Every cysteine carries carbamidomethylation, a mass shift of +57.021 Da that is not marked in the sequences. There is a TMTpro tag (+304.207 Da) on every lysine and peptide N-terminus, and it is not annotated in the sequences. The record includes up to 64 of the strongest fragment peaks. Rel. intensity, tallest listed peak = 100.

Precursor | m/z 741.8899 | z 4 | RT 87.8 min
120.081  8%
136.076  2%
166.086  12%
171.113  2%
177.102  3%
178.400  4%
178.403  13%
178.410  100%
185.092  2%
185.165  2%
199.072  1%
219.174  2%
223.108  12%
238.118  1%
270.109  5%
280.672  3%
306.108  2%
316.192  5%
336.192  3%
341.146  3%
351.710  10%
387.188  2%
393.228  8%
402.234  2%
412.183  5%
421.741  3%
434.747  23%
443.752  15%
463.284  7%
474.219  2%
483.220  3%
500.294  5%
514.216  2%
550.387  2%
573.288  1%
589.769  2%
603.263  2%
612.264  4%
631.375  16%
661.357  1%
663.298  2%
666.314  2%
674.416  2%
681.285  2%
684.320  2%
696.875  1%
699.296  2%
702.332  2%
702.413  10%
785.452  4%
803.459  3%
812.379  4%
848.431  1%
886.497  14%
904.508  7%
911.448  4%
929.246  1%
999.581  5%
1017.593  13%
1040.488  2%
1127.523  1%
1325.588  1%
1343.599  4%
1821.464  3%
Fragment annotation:
166.086	y1 +F
223.108	y2 +G
336.192	y3 +I
463.284	b2 +TG
631.375	b4 +PA
702.413	b5 +A
803.459	b6 +T
904.508	b7 +T
1017.593	b8 +L
785.452	b6-H2O
886.497	b7-H2O
999.581	b8-H2O
674.416	a5
270.109	int. PDG
341.146	int. PDGA
387.188	int. SEVA
412.183	int. PDGAA
483.220	int. PDGAAA
120.081	imm(F)
Rank 1: TGPAATTLPDGAAAESLVESSEVAVIGF
How sure: 90%
PTMs: only the fixed ones
Formula: C124[13C]7H211N29[15N]2O46
Calculated mass: 2963.5300 Da
Precursor mass error: +0.2 ppm
Backbone bonds with an ion: 9 of 27
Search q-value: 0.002
Taxon: Homo sapiens
Neutral mass: 2963.530 Da

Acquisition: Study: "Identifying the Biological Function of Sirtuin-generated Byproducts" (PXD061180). The material is from Homo sapiens. The sample: strain: HCT116; material: cell lysate; extract: soluble fraction after 48-58 °C heat gradient; multiplexed treatments: water control, O-acetyl-ADP-ribose, ADP-ribose, nicotinamide, NAD, AMP (1 mM each). The peptides result from digestion with trypsin. Acquisition: HCD on Orbitrap Fusion Lumos.